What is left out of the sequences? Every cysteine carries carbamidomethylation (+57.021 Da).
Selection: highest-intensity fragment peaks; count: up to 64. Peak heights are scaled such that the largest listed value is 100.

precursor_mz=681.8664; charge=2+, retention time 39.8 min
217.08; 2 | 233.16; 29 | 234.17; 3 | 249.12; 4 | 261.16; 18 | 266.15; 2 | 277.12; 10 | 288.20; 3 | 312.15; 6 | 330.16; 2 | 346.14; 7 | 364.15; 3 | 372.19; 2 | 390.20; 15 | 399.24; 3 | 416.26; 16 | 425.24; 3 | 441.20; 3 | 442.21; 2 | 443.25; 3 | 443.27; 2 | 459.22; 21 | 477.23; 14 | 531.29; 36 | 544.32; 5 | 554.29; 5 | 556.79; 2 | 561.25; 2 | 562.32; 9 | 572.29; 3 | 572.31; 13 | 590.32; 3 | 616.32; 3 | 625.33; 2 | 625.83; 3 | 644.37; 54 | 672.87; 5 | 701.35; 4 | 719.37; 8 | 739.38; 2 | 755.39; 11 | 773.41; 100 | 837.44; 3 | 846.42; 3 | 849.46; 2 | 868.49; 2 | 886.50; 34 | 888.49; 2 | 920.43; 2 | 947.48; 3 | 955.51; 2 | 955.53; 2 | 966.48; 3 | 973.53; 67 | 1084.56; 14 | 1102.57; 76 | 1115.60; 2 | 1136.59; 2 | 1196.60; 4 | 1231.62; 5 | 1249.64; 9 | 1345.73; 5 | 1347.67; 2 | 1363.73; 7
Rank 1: LFESIELDQIR
P(correct): 99%
Formula: C61H99N15O20; Calculated mass: 1361.7191 Da; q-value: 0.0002; Source protein: 4-hydroxyphenylpyruvate dioxygenase (CCNA_02616, A0A0H3CB33); Species: Caulobacter vibrioides; Precursor neutral mass: 1361.718 Da; Termini: one end was not made by the enzyme
Assignments: {"773.41": "y6", "1102.57": "y9", "973.53": "y8", "644.37": "y5", "531.29": "y4", "886.50": "y7", "233.16": "a2", "459.22": "b4-H2O", "261.16": "b2", "416.26": "y3", "390.20": "b3", "1084.56": "y9-H2O", "477.23": "b4", "572.31": "b5-H2O", "755.39": "y6-H2O", "277.12": "int FE", "1249.64": "y10", "562.32": "a5", "719.37": "b6", "346.14": "int FES-H2O", "312.15": "int ESI-H2O", "672.87": "parent-H2O++", "1231.62": "y10-H2O", "701.35": "b6-H2O", "249.12": "int FE-CO", "364.15": "int FES", "443.25": "int SIEL", "590.32": "b5", "288.20": "y2", "947.48": "b8", "399.24": "y3-NH3", "625.83": "y10++ isotope", "616.32": "y10-H2O++", "330.16": "int ESI", "217.08": "int ES", "625.33": "y10++", "372.19": "b3-H2O", "955.53": "y8-H2O", "868.49": "y7-H2O"}

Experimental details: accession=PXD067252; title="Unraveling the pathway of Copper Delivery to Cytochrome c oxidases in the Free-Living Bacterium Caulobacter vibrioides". Organism(s): Caulobacter vibrioides NA1000. Recorded for this sample: strain: NA1000; material: whole cells. Proteolysis: trypsin. Instrument = timsTOF Pro.